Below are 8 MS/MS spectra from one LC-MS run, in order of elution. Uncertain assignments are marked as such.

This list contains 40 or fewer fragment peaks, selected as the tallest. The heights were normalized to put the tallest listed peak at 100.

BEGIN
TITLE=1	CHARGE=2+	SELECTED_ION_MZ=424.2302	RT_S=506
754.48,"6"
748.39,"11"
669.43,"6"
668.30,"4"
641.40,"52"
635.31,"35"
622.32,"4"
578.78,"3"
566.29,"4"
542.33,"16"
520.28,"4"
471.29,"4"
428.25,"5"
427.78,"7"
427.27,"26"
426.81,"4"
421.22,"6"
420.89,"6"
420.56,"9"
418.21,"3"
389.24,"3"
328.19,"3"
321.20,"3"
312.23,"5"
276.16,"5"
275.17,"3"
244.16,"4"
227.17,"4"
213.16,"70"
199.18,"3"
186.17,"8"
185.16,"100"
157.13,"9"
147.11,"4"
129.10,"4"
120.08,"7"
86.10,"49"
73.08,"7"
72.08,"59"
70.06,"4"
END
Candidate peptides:
1. VLDMLEK 0.99
Annotation:
mz,ion
213.16,b2
72.08,imm(V)
86.10,imm(L/I)
635.31,y5
748.39,y6
276.16,y2
520.28,y4
147.11,y1
129.10,y1-18
389.24,y3
328.19,b3

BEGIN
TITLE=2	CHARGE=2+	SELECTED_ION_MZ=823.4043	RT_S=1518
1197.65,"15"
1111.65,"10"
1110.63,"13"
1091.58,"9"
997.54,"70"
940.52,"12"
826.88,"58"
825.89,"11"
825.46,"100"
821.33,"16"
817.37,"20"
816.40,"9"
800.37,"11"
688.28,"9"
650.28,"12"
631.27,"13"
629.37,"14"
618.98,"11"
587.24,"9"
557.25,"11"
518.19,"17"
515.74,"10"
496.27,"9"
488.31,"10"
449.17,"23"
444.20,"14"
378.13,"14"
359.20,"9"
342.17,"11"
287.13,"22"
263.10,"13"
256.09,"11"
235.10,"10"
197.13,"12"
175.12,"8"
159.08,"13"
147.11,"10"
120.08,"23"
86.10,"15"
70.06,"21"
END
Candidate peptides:
1. FDDASLGDPVAAQLAR 0.99
Annotation:
mz,ion
997.54,y10
449.17,b4
120.08,imm(F)
70.06,imm(P)
518.19,b5-18
821.33,b8
86.10,imm(L/I)
1197.65,y12
378.13,b3
629.37,y6
1110.63,y11
159.08,internal-AS
263.10,b2
631.27,b6-18
940.52,y9
197.13,internal-PV
235.10,a2
688.28,b7-18
175.12,y1

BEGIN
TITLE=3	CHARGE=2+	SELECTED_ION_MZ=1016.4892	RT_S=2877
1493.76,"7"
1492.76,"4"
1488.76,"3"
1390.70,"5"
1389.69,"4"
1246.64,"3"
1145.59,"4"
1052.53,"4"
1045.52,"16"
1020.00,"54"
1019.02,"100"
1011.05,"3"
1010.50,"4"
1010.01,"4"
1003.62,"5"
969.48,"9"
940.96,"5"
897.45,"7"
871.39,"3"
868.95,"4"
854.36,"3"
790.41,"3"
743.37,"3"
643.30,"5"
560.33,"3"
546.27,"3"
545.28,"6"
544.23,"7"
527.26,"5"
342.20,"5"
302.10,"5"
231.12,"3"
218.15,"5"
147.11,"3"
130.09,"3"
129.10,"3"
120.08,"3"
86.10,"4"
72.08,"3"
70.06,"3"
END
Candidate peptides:
1. ADDLEVGSTVPEMIEADLK 0.90
Annotation:
mz,ion
1045.52,y9
544.23,b5
302.10,b3
643.30,b6
86.10,imm(L/I)
1389.69,y13
1488.76,y14
130.09,y1-17
147.11,y1
129.10,y1-18
70.06,imm(P)
72.08,imm(V)

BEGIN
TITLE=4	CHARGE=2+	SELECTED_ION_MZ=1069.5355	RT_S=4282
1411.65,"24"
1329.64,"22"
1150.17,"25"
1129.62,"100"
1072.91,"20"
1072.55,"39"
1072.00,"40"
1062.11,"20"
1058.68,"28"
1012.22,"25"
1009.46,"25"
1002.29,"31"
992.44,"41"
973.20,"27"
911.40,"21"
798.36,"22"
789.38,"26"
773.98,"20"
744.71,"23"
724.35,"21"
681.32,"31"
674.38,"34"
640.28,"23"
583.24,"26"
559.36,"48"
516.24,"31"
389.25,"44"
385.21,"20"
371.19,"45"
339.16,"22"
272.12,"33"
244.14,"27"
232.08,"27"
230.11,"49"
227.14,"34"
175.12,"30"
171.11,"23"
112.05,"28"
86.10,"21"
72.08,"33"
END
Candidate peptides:
1. GVDVYFDNVGGDILDAVLTR 0.90
Annotation:
mz,ion
1129.62,y11
559.36,y5
371.19,b4
389.25,y3
992.44,b9-17
674.38,y6
72.08,imm(V)
272.12,b3
681.32,b6
516.24,b5-18
175.12,y1
1009.46,b9
86.10,imm(L/I)

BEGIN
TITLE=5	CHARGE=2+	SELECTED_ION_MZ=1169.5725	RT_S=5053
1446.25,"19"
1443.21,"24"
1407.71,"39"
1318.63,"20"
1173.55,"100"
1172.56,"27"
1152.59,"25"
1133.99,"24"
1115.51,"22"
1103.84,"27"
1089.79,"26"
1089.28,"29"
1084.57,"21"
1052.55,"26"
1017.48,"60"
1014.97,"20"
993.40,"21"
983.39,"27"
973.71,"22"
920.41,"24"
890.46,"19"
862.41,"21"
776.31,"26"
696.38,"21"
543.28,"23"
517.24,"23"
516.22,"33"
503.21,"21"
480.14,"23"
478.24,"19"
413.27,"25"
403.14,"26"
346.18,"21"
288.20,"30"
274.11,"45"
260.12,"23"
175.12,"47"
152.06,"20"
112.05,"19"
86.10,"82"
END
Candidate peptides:
1. SGEEISGDGVLEILQDGFGFLR 0.90
Annotation:
mz,ion
1173.55,b12
86.10,imm(L/I)
175.12,y1
516.22,b5
288.20,y2
1052.55,y9
403.14,b4
696.38,y6

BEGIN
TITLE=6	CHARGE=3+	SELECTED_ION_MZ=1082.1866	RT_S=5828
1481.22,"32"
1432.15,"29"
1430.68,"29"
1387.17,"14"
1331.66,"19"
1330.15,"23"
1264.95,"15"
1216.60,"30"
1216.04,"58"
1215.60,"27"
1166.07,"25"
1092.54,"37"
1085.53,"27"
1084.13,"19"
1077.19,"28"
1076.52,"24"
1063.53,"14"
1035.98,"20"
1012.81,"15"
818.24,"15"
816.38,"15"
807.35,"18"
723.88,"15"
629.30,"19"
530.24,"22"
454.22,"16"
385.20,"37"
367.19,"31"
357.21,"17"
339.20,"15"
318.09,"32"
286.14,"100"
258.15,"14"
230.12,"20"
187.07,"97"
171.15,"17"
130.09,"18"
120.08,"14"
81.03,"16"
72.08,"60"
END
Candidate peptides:
1. EGVVSDDIVFLSAIEEADHVIAQASAAMNDK 0.90
Annotation:
mz,ion
286.14,b3
187.07,b2
72.08,imm(V)
385.20,b4
1092.54,y21(2+)
367.19,b4-18
1430.68,y27(2+)
1215.60,y23(2+)
1166.07,y22(2+)
1076.52,precursor-17(3+)
1035.98,y20(2+)
807.35,y8
130.09,y1-17
357.21,a4
454.22,b5-18
1063.53,b20(2+)
258.15,a3
1387.17,y26(2+)
120.08,imm(F)

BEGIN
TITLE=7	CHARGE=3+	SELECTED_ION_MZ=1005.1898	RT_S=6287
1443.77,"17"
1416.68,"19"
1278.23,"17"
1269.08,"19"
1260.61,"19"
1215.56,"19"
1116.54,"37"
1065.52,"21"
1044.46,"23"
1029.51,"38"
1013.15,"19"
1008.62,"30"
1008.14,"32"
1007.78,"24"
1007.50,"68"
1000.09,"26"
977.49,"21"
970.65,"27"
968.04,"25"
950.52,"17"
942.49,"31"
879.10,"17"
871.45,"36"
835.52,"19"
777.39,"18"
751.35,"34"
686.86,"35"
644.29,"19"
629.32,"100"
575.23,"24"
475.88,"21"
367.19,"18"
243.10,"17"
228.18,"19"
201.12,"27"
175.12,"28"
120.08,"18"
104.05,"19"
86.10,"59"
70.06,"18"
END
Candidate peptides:
1. TVATWDEFLPVLLLGEISSAELPEDLR 0.60
Annotation:
mz,ion
629.32,y5
86.10,imm(L/I)
1029.51,y9
1116.54,y10
871.45,y7
942.49,y8
175.12,y1
70.06,imm(P)
120.08,imm(F)

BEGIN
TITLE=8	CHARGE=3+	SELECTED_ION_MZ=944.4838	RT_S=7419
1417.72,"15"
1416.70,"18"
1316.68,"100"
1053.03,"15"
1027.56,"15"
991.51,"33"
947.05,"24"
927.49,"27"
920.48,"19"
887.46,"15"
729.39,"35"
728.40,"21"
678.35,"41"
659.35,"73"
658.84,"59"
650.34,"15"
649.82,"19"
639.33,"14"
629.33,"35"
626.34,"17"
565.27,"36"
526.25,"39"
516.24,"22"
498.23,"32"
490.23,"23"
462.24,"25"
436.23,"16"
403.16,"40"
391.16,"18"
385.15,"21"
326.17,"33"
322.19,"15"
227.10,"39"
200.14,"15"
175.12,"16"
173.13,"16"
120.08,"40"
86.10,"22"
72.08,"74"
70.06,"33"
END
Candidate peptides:
1. DWTLLVQAVDQFVPEVAELLENFR 0.99
Annotation:
mz,ion
1316.68,y11
72.08,imm(V)
659.35,y11(2+) isotope
658.84,y11(2+)
678.35,y5
120.08,imm(F)
403.16,b3
526.25,internal-PEVAE
227.10,internal-PE
565.27,y4
629.33,b5
326.17,internal-VPE
991.51,y8
70.06,imm(P)
498.23,b4-18
927.49,b8
490.23,internal-VDQF
516.24,b4
86.10,imm(L/I)
385.15,b3-18
728.40,b6
920.48,y7
1416.70,b12
391.16,internal-DQF
436.23,y3
175.12,y1
650.34,y11-17(2+)
322.19,y2
639.33,internal-PEVAEL

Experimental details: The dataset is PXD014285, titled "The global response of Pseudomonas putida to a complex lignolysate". This one is from Pseudomonas putida KT2440. Pseudomonas putida KT2440 was grown on a lignin-derived liquor from sorghum biomass (BCD liquor) and on a model aromatic compound to compare global protein responses. Proteomics of cell pellets was compared across culture conditions and growth times. The digest was prepared with trypsin. Data were collected on 6550 iFunnel Q-TOF LC/MS.